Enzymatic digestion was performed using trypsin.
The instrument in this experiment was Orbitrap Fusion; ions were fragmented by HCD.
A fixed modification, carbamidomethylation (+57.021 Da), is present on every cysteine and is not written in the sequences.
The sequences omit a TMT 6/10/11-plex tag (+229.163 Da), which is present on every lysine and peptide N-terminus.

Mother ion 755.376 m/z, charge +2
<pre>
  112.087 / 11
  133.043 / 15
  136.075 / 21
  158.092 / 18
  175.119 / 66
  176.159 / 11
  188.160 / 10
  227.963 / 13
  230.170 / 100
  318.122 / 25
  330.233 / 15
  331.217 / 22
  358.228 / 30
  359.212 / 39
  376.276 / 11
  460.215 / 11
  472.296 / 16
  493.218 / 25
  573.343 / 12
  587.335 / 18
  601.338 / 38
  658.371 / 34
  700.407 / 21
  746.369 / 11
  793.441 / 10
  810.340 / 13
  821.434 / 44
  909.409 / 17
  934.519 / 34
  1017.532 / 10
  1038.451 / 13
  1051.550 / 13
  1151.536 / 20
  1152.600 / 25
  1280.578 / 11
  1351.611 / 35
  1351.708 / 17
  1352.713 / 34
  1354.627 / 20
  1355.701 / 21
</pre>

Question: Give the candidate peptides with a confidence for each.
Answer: ELQ(deam)VTSESACR
Match probability: 0.99

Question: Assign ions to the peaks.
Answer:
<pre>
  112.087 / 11 imm(R-NH3)
  133.043 / 15 imm(C(cam))
  136.075 / 21 n/a
  158.092 / 18 y1-NH3
  175.119 / 66 y1
  176.159 / 11 n/a
  188.160 / 10 n/a
  227.963 / 13 n/a
  230.170 / 100 whole tag
  318.122 / 25 y2-NH3
  330.233 / 15 n/a
  331.217 / 22 a1
  358.228 / 30 n/a
  359.212 / 39 b1
  376.276 / 11 n/a
  460.215 / 11 n/a
  472.296 / 16 b2
  493.218 / 25 y4
  573.343 / 12 a3
  587.335 / 18 n/a
  601.338 / 38 b3
  658.371 / 34 n/a
  700.407 / 21 b4
  746.369 / 11 p-H2O²⁺
  793.441 / 10 n/a
  810.340 / 13 y7
  821.434 / 44 n/a
  909.409 / 17 y8
  934.519 / 34 n/a
  1017.532 / 10 b7
  1038.451 / 13 y9
  1051.550 / 13 n/a
  1151.536 / 20 y10
  1152.600 / 25 n/a
  1280.578 / 11 n/a
  1351.611 / 35 n/a
  1351.708 / 17 n/a
  1352.713 / 34 n/a
  1354.627 / 20 n/a
  1355.701 / 21 n/a
</pre>

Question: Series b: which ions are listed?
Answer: b1, b2, b3, b4 and b7.

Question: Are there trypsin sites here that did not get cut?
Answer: It has none.

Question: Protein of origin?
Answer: RE15579p (tyn, Q8MS37), residues 251 to 261 (other genes whose proteins hold it: 1).